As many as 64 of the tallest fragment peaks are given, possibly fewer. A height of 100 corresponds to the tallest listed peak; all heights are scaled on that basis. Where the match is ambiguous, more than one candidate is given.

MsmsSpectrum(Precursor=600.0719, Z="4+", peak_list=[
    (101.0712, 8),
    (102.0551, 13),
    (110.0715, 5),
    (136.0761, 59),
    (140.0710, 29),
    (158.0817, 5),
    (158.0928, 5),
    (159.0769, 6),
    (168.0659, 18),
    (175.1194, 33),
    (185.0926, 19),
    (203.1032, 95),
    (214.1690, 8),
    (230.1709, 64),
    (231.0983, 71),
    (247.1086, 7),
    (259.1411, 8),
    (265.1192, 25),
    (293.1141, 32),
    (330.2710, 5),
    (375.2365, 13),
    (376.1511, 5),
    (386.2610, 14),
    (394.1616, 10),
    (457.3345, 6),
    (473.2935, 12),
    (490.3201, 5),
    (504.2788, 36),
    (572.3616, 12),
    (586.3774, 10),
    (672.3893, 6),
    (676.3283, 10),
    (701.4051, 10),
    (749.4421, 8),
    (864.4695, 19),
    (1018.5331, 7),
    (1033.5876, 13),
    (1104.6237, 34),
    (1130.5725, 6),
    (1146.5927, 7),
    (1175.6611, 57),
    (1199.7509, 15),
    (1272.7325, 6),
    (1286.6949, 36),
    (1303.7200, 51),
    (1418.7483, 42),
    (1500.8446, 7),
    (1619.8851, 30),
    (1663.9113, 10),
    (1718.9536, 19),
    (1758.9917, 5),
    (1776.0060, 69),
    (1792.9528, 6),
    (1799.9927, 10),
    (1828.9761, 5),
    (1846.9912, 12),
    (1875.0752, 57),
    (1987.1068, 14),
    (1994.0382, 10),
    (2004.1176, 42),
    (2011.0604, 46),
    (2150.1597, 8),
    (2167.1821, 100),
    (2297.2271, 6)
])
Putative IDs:
* TEYEVK(+229.16)DQAAK(+229.16)GDEVTR - confident
Mods: a TMT 6/10/11-plex tag on K6 and a TMT 6/10/11-plex tag on K11
Formula: C97[13C]8H171N25[15N]2O36
Monoisotopic mass: 2396.2589 Da
Mass error: -0.2 ppm
Cleavages seen: 13 of 16
Precursor neutral mass: 2396.258 Da
What each peak is: y15+ (2167.1821); a2+ (203.1032); b2+ (231.0983); y12+ (1776.0060); intact tag (230.1709); imm. Y (136.0761); y9+ (1175.6611); y13+ (1875.0752); y10+ (1303.7200); y11+ (1418.7483); y14+ (2004.1176); y4+ (504.2788); y10-NH3+ (1286.6949); y8+ (1104.6237); y1+ (175.1194); internal-EY (293.1141); internal-EY-CO (265.1192); y14-NH3+ (1987.1068); imm. E (102.0551); y7+ (1033.5876); y3+ (375.2365); internal-VK(+229.16)D (572.3616); internal-K(+229.16)D (473.2935); internal-EVK(+229.16) (586.3774); y6+ (676.3283); b3+ (394.1616); internal-EVK(+229.16)D (701.4051); internal-YEVK(+229.16) (749.4421); y15-NH3+ (2150.1597); imm. Q (101.0712); y2-NH3+ (259.1411); internal-VK(+229.16) (457.3345); internal-K(+229.16)DQA (672.3893); y12-NH3+ (1758.9917); y1-NH3+ (158.0928); b3-H2O+ (376.1511)

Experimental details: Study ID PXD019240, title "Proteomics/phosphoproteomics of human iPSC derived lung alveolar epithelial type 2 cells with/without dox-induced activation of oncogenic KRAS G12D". The sample originates from Homo sapiens. Conditions of this sample: strain: iPSC line with NKX2-1 GFP and SFTPC tdTomato reporters; material: iPSC-derived alveolar epithelial type 2 cells; genotype: doxycycline-inducible KRAS G12D in AAVS1; extract: whole proteome; tmt mix: doxycycline vs vehicle. The proteins had been digested by trypsin. These spectra were measured on Q Exactive HF-X. Fragments with a clear isotope pattern were recalculated as singly charged ions.